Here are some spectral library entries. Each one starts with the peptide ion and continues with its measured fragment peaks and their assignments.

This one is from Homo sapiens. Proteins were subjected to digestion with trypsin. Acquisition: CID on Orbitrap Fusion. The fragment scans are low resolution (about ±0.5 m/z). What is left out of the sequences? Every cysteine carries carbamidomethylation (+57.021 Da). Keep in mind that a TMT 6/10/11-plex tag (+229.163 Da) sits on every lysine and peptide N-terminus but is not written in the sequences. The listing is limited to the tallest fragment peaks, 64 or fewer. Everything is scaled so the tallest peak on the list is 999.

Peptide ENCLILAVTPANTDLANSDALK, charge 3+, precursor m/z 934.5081
376.22 478 y1
377.19 163 y1 13C
430.07 80
486.91 229 b6^2
489.36 190 y2
490.34 86 y2 13C
522.45 429 b7^2
523.28 140
560.37 85 y3
571.97 376 b8^2
572.79 115
622.63 690
623.36 120
675.42 189 y4
746.34 116 b4
762.37 192 y5
763.35 137
771.16 239
772.11 180
780.10 446 y13^2
780.84 166
814.09 288 b13^2
815.02 113
821.67 113
822.55 115
830.95 356
859.47 260 b5
860.41 185 b5 13C
876.44 276 y6
877.43 204
914.31 91
916.06 110
919.41 88
923.14 418
947.57 170 y7
948.51 109 y7 13C
963.74 162
972.51 238 b6
973.50 169 b6 13C
974.58 97
1043.51 182 b7
1044.57 151 b7 13C
1064.58 271
1142.58 815 b8
1143.52 999
1144.54 342
1157.67 204
1171.49 85
1175.54 164 y9
1205.46 125
1206.12 79
1214.25 635
1214.99 111
1243.60 617 b9
1244.61 712
1245.61 332
1284.51 195
1285.54 199
1541.72 148 y13-NH3
1542.72 122 y13-NH3 13C
1558.78 187 y13
1559.78 341
1560.76 158
1660.77 109
ID confidence: 0.99